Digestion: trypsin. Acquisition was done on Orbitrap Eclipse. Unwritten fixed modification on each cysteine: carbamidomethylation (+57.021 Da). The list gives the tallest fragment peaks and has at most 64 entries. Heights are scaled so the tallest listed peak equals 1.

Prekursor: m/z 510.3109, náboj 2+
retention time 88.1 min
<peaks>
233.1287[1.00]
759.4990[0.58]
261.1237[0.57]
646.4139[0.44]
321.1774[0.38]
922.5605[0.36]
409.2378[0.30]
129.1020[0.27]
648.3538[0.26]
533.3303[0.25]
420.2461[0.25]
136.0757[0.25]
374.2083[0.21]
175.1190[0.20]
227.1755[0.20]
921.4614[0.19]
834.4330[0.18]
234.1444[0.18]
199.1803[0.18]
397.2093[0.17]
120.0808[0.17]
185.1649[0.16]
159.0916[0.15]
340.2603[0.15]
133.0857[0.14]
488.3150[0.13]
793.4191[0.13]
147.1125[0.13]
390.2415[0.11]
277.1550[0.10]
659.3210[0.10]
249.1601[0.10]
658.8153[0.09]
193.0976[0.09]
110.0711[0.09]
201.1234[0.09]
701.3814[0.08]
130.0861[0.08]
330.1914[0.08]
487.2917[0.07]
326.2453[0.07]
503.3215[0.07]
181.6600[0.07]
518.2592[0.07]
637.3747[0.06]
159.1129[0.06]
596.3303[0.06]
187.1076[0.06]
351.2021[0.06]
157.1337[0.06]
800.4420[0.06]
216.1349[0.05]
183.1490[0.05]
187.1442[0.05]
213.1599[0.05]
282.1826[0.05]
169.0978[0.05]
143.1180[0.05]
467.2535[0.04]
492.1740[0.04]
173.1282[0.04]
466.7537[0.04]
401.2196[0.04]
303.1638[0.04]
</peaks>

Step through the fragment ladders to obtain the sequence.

Given a precursor m/z of 510.3109 and a charge of 2+, the neutral mass equals 1018.607 Da.

y series, read from the C-terminus, beginning at water plus a proton (19.018):
y1 147.1125: +128.0947 = K
y2 234.1444: +87.0319 = S
y3 321.1774: +87.0330 = S
y4 420.2461: +99.0687 = V
y5 533.3303: +113.0842 = L/I
y6 646.4139: +113.0836 = L/I
y7 759.4990: +113.0851 = L/I
y8 922.5605: +163.0615 = Y
Taking the last y ion from MH+ leaves 97.05 = P

Stepping through the b ions from the N-terminus, beginning from a proton (1.007):
b2 261.1237: +260.1164 = a gap (could be L/I + M(+15.99), or P + Y, in either order)
b3 374.2083: +113.0846 = L/I
b4 487.2917: +113.0834 = L/I

The match is PYILLVSSK (calculated mass 1018.606 Da). Note that the steps do not separate L from I.

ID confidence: secure, 99%
Peak annotations: [(147.1125, "y1"), (234.1444, "y2"), (321.1774, "y3"), (420.2461, "y4"), (533.3303, "y5"), (646.4139, "y6"), (759.4990, "y7"), (922.5605, "y8"), (261.1237, "b2"), (374.2083, "b3"), (487.2917, "b4"), (129.1020, "y1-H2O"), (130.0861, "y1-NH3"), (216.1349, "y2-H2O"), (303.1638, "y3-H2O"), (233.1287, "a2"), (159.1129, "internal VS-CO"), (169.0978, "internal VS-H2O"), (185.1649, "internal LV-CO"), (187.1076, "internal VS"), (199.1803, "internal IL-CO"), (213.1599, "internal LV"), (227.1755, "internal IL"), (249.1601, "internal YI-CO"), (277.1550, "internal YI"), (326.2453, "internal LLV"), (340.2603, "internal ILL"), (390.2415, "internal YIL"), (503.3215, "internal YILL"), (136.0757, "imm(Y)")]